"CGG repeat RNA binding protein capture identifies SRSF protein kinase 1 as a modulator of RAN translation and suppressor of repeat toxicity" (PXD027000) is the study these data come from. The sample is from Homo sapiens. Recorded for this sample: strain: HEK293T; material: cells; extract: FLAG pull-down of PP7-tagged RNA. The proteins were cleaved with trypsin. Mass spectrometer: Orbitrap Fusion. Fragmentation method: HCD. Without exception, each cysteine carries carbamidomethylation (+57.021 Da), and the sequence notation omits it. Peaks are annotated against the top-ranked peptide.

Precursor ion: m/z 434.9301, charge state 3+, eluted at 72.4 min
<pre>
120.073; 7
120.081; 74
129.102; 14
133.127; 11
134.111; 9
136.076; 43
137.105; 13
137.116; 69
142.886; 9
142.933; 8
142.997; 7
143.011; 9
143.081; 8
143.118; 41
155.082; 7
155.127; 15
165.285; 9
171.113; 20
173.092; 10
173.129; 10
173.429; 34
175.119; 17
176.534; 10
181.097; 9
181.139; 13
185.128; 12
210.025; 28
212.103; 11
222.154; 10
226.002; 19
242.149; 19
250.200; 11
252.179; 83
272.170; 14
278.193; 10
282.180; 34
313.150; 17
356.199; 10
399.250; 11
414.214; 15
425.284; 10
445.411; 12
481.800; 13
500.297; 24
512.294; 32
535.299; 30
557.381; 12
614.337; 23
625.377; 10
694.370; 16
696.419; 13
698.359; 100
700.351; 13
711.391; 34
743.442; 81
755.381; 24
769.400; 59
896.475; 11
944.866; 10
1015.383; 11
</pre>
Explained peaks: 155.127 = y1 +K(+8.01), 252.179 = y2 +P, 399.250 = y3 +F, 500.297 = y4 +T, 614.337 = y5 +N, 711.391 = y6 +P, 356.199 = y6 2+, 250.200 = b2 +IK(+8.01), 137.116 = y1-H2O, 694.370 = y6-NH3, 313.150 = int TPN, 120.081 = F immonium
Best match: IK(+8.01)LQTPNTFPK(+8.01), probability 99%
Calculated mass: 1301.7678 Da | Error: +0.5 ppm | Intensity explained: 29% | Source protein: Nucleolar and coiled-body phosphoprotein 1 (NOLC1, Q14978) | Residues: 603-613 | Neutral mass: 1301.768 Da